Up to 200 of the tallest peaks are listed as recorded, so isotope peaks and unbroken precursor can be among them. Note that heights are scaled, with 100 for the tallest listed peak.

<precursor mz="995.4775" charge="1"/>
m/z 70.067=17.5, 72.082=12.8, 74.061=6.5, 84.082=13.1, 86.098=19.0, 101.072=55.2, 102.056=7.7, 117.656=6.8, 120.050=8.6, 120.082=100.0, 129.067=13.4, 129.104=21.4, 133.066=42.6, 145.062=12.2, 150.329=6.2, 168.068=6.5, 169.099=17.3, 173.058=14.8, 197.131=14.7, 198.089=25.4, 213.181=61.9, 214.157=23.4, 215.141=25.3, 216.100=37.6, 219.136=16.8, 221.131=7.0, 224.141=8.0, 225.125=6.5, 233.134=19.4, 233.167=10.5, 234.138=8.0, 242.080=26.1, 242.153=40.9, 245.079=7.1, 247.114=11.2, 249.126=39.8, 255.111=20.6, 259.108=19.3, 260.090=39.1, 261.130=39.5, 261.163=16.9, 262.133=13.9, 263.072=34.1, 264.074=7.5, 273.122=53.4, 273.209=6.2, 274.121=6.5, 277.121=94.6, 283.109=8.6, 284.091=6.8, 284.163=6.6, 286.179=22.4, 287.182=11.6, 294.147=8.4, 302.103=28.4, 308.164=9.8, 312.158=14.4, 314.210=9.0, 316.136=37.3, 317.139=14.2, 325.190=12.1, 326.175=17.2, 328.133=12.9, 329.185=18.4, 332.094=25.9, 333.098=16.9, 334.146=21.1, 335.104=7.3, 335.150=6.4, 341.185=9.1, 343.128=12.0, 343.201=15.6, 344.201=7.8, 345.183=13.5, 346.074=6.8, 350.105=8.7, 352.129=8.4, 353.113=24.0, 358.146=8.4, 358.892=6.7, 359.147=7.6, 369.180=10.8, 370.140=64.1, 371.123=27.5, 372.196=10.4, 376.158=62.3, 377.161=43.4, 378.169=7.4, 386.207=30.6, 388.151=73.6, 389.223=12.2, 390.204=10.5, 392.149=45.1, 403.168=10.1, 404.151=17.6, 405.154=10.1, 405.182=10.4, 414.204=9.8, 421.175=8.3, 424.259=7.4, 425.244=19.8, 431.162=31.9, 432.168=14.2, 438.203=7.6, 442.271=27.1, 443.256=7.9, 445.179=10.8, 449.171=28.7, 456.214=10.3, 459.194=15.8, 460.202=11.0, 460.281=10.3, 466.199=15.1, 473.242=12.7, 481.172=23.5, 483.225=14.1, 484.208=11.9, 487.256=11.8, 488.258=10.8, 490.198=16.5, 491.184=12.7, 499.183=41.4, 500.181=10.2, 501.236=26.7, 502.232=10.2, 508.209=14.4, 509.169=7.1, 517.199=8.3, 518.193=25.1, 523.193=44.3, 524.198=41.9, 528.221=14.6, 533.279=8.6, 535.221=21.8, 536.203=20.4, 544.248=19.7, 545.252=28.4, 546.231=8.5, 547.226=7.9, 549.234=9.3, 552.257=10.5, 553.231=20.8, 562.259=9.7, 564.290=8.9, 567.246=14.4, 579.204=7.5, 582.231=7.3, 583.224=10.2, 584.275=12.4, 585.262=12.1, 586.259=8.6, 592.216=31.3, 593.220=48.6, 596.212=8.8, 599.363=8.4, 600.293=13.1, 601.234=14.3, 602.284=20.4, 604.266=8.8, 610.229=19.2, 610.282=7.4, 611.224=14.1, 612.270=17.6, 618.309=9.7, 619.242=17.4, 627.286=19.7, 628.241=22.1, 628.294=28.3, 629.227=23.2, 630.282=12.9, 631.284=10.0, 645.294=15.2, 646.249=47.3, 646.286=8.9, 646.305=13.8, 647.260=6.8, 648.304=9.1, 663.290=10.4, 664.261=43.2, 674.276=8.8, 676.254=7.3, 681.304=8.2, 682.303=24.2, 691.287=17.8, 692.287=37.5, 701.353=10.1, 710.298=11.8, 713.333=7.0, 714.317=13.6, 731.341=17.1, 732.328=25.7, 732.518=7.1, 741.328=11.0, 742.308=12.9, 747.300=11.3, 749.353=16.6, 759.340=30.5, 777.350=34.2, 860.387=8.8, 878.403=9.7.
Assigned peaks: 219.136 (y2), 460.281 (y4), 277.121 (b2), 392.149 (b3), 449.171 (b4), 536.203 (b5), 664.261 (b6), 777.350 (b7), 878.403 (b8), 314.210 (y3-18), 442.271 (y4-18), 443.256 (y4-17), 701.353 (y7-18), 431.162 (b4-18), 518.193 (b5-18), 646.249 (b6-18), 759.340 (b7-18), 860.387 (b8-18), 249.126 (a2), 421.175 (a4), 508.209 (a5), 749.353 (a7), 242.080 (int DGS-18), 255.111 (int GSQ-18), 260.090 (int DGS), 273.122 (int GSQ), 284.091 (int EDG-18), 302.103 (int EDG), 325.190 (int QLT-18), 329.185 (int SQL), 343.201 (int QLT), 386.207 (int GSQL), 388.151 (int DGSQ), 72.082 (Imm-V), 74.061 (Imm-T), 86.098 (Imm-L/I), 101.072 (Imm-Q), 102.056 (Imm-E), 120.082 (Imm-F), 274.121 (int GSQ+i), 344.201 (int QLT+i), 432.168 (b4-18+i), 647.260 (b6-18+i)
Suggested sequence: FEDGSQLTV
Posterior probability: 99%
Theoretical neutral mass: 994.4607 Da
Error: +9.5 ppm
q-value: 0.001
Protein match: Lysine-specific demethylase 4B (KDM4B, O94953)
Neutral mass: 994.470 Da
Order taken from the database: F1-E2

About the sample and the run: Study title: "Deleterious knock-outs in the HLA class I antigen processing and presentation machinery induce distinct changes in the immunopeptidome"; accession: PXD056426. Taxonomy: Homo sapiens. Sample preparation did not include digestion with a protease. Acquisition: HCD on Q Exactive HF.